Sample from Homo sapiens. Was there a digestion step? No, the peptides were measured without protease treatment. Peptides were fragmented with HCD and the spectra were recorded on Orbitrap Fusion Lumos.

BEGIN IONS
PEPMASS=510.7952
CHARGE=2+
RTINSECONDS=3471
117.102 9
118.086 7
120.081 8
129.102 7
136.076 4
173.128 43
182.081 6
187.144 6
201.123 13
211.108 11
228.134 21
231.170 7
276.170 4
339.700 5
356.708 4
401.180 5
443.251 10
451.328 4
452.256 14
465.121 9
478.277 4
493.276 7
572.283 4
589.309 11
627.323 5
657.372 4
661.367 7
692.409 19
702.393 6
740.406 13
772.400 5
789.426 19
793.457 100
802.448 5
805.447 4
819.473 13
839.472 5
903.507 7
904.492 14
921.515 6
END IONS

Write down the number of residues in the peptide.
9 residues in total.

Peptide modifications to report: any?
Negative.

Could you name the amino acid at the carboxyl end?
V, valine.

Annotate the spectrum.
118.086	y1
120.081	imm(F)
211.108	b2-NH3
228.134	b2
231.170	y2
443.251	b8-H2O²⁺
452.256	b8²⁺
692.409	y6
793.457	y7
903.507	b8
904.492	y8-NH3
921.515	y8

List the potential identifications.
VQTGTRFLV (high)

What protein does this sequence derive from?
3 beta-hydroxysteroid dehydrogenase type 7 (HSD3B7, Q9H2F3), residues 117 to 125.

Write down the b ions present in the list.
b2 and b8.